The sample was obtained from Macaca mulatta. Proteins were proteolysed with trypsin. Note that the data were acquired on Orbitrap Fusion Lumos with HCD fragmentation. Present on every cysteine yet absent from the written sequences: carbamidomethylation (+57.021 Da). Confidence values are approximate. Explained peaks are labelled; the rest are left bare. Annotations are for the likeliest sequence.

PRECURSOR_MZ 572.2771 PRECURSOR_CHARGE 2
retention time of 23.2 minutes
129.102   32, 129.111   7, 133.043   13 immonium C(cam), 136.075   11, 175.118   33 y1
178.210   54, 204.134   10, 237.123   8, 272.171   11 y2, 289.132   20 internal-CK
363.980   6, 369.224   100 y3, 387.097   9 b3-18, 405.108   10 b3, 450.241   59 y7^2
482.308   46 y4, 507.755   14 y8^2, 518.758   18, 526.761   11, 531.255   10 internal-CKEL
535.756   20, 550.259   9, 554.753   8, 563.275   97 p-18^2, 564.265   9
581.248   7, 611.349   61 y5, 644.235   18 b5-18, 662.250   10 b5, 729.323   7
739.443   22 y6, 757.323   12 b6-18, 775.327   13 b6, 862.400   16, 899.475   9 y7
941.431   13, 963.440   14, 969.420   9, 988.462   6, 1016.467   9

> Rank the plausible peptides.
EDCKELPPR
Chance of being right: 0.99